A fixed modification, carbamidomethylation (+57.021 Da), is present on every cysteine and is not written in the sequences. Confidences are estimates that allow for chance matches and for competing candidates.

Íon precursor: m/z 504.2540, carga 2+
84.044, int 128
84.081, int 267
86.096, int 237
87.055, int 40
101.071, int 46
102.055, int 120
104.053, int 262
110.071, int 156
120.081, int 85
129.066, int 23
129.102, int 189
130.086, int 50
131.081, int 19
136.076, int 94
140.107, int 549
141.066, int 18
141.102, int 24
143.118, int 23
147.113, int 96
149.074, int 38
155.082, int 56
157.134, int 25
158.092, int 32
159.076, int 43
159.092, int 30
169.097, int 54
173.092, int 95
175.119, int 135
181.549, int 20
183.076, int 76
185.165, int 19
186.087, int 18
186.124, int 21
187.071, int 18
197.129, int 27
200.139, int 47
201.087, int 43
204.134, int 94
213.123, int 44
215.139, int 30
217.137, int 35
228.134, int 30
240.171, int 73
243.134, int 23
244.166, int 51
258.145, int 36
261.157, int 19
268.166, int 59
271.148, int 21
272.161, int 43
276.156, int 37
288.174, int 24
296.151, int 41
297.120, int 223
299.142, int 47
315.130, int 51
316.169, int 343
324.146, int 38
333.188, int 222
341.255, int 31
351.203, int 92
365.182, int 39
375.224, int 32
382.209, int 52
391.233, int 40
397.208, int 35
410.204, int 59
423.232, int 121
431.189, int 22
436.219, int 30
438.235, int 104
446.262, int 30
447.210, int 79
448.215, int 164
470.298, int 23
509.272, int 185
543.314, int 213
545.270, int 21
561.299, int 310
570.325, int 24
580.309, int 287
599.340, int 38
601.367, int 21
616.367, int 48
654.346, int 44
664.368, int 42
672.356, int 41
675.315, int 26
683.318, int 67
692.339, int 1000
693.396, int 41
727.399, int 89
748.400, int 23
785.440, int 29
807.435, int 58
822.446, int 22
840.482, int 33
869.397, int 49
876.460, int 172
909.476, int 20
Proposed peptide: MK[Propionyl]MIDSAR
Confidence: fairly confident, 90%
Elemental formula: C41H74N12O13S2; Error: -0.5 ppm; Share of listed intensity explained: 36%; Bonds covered: 6 of 7; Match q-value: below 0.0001; Taxon: Homo sapiens; Neutral mass: 1006.493 Da; Order taken from the database: S6-A7
Ion assignments: [(692.339, "y6"), (316.169, "b2"), (561.299, "y5"), (104.053, "imm. M"), (86.096, "imm. L/I"), (333.188, "y3"), (876.460, "y7"), (448.215, "y4"), (175.119, "y1"), (447.210, "b3"), (299.142, "b2-17"), (158.092, "y1-17"), (675.315, "b5"), (288.174, "a2"), (431.189, "y4-17")]

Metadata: The study covers Escherichia coli and Homo sapiens. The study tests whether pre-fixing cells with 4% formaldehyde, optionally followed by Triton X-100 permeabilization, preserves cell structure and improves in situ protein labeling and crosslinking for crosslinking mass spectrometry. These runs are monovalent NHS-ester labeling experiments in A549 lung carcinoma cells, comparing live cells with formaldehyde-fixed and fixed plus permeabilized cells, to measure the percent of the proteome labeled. The sample: strain: A549; material: cells; treatment: no fixation; dose: 1 mM labeling reagent; time: 30 min labeling; medium: Ham's F-12K with 10% FBS. The proteins underwent trypsin digestion. MS/MS on Orbitrap Eclipse, fragmentation by HCD.